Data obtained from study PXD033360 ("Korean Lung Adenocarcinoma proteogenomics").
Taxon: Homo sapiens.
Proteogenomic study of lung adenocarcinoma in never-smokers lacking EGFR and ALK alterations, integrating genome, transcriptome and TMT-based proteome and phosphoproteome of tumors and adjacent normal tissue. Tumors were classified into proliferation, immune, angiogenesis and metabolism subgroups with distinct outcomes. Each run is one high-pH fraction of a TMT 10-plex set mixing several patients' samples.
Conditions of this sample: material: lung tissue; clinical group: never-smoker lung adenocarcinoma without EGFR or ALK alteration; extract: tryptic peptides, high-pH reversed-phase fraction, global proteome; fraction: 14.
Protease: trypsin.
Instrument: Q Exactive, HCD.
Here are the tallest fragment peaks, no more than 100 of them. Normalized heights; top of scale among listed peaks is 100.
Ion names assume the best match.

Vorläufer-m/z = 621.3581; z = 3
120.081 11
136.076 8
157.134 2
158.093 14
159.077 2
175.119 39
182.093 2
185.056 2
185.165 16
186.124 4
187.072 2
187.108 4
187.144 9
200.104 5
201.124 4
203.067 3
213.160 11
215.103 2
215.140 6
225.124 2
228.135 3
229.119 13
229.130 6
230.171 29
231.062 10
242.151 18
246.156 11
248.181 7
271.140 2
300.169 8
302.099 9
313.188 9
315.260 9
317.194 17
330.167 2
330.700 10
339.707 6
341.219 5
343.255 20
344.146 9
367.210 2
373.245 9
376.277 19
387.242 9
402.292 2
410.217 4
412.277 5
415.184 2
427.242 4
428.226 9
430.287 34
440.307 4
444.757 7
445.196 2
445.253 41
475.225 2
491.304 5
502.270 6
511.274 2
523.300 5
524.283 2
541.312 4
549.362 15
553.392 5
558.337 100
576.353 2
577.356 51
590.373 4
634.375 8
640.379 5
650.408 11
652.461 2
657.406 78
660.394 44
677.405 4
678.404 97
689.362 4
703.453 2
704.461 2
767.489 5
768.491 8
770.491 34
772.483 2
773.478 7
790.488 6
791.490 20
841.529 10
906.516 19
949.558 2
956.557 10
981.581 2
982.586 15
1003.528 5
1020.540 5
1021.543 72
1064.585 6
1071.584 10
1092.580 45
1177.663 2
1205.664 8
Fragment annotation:
y5 558.337
b4 678.404
y6 657.406
b7 1021.543
b3 577.356
b8 1092.580
b4-H2O 660.394
y4 445.253
y1 175.119
y7 770.491
b2 430.287
whole tag 230.171
b1 343.255
b5 791.490
b6 906.516
int(LQ) 242.151
y3 317.194
int(LV-CO) 185.165
a3 549.362
y1-NH3 158.093
int(LD) 229.119
y2 246.156
int(LV) 213.160
imm(F) 120.081
a4 650.408
y8 841.529
int(DD) 231.062
y10 1071.584
y9 956.557
y4-NH3 428.226
a1 315.260
int(DDA) 302.099
int(LQA) 313.188
int(LDD) 344.146
int(TL-CO) 187.144
b9 1205.664
y3-NH3 300.169
b5-H2O 773.478
y2-NH3 229.130
int(TL) 215.140
a8 1064.585
int(QA) 200.104
int(VLQ) 341.219
y6-NH3 640.379
b2-H2O 412.277
b7-H2O 1003.528
int(LD-CO) 201.124
y4-H2O 427.242
y5-NH3 541.312
int(DD-CO) 203.067
int(TLD) 330.167
int(QAA) 271.140
int(TLDD) 445.196
a9 1177.663
int(DA-CO) 159.077
a2 402.292
int(DA) 187.072
int(LDDA) 415.184
Best candidate: [TMT6plex]-LSFTLDDALVLQAAR
Probability: 99%
PTMs: a TMT 6/10/11-plex tag on the N-terminus
Elemental formula: C81[13C]4H141N20[15N]O25
Calculated mass: 1861.0512 Da
Matched intensity: 84%
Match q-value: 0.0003
Order not shown by the fragments: none